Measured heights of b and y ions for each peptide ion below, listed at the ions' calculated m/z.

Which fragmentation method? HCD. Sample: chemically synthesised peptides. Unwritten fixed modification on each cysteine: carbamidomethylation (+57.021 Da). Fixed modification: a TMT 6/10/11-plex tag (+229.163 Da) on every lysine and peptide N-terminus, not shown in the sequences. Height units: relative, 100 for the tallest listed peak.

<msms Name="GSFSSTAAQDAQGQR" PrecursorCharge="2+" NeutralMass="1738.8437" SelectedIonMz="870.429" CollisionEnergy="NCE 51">
<moz>175.119 287.192 303.178 360.199 374.224 488.258 521.292 559.295 608.324 674.322 695.356 796.404 802.380 867.441 873.417 938.478 944.454 1181.564</moz>
<intensity>100 66 10 17 87 6 59 63 49 4 37 30 1 15 2 4 2 1</intensity>
<annotation>"y1" "b1" "y2" "y3" "b2" "y4" "b3" "y5" "b4" "y6" "b5" "b6" "y7" "b7" "y8" "b8" "y9" "b10"</annotation>
</msms>

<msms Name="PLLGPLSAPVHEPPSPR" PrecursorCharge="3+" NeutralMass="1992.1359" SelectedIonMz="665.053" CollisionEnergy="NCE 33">
<moz>175.119 272.172 277.158 359.204 410.209 440.307 456.257 459.743 508.270 543.788 553.309 553.391 587.304 610.413 656.403 682.352 692.373 720.924 769.451 777.425 819.411 820.549 861.493 907.581 918.479 978.619 1015.532 1086.569 1173.601 1174.740</moz>
<intensity>3 2 2 1 34 8 4 2 37 8 100 14 4 39 22 19 1 27 1 1 17 6 1 11 6 19 20 2 2 8</intensity>
<annotation>"y1" "y2" "y5++" "y3" "y7++" "b2" "y4" "y8++" "y9++" "y10++" "y5" "b3" "y11++" "b4" "b11++" "y6" "y13++" "b12++" "b13++" "y15++" "y7" "b6" "b15++" "b7" "y8" "b8" "y9" "y10" "y11" "b10"</annotation>
</msms>

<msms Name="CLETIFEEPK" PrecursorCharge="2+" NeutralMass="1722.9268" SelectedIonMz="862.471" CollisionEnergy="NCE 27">
<moz>376.276 390.201 473.328 503.285 602.371 632.328 731.414 733.375 846.459 878.482 991.566 993.528 1092.614 1122.570 1221.656 1251.613 1334.740</moz>
<intensity>6 20 100 12 17 21 11 15 22 21 6 7 7 10 4 17 2</intensity>
<annotation>"y1" "b1" "y2" "b2" "y3" "b3" "y4" "b4" "b5" "y5" "y6" "b6" "y7" "b7" "y8" "b8" "y9"</annotation>
</msms>

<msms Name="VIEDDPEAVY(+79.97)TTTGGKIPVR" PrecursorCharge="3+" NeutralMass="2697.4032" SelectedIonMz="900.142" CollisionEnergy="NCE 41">
<moz>175.119 329.239 371.240 442.323 449.805 478.316 484.324 528.840 571.365 579.364 629.888 686.392 801.419 836.455 949.503 955.625 1027.515 1056.673 1098.552 1157.720 1197.620 1258.768 1501.798</moz>
<intensity>27 53 32 19 3 5 6 5 14 4 5 26 100 4 3 10 11 7 11 7 3 9 5</intensity>
<annotation>"y1" "b1" "y3" "b2" "y6++" "y7++" "y4" "y8++" "b3" "y9++" "y10++" "b4" "b5" "y13++" "y15++" "y7" "b7" "y8" "b8" "y9" "b9" "y10" "y11"</annotation>
</msms>

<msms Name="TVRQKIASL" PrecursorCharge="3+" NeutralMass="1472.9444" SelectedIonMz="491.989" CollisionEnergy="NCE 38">
<moz>132.102 219.134 293.697 331.218 430.286 572.374 586.387</moz>
<intensity>60 100 60 40 60 20 20</intensity>
<annotation>"y1" "y2" "b3++" "b1" "b2" "y8++" "b3"</annotation>
</msms>

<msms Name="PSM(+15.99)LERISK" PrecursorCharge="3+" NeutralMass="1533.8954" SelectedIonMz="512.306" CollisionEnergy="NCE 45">
<moz>327.223 366.750 376.276 414.255 431.271 463.308 487.813 561.290 576.392 674.374 732.493 803.417 861.536 959.518 974.620</moz>
<intensity>1 23 35 32 7 100 9 13 45 6 2 1 1 6 1</intensity>
<annotation>"b1" "y4++" "y1" "b2" "y5++" "y2" "y6++" "b3" "y3" "b4" "y4" "b5" "y5" "b6" "y6"</annotation>
</msms>

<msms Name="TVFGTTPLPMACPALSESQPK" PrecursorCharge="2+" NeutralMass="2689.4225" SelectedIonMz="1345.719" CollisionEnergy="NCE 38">
<moz>331.218 376.276 430.286 473.328 577.355 601.387 634.376 688.419 735.424 817.462 836.472 904.494 933.524 1017.578 1046.608 1185.668 1274.702 1345.698 1416.735 1644.829</moz>
<intensity>30 15 31 100 20 5 17 16 27 7 33 11 1 4 18 12 1 6 2 4</intensity>
<annotation>"b1" "y1" "b2" "y2" "b3" "y3" "b4" "y4" "b5" "y5" "b6" "y6" "b7" "y7" "b8" "y9" "b10" "y10" "y11" "y13"</annotation>
</msms>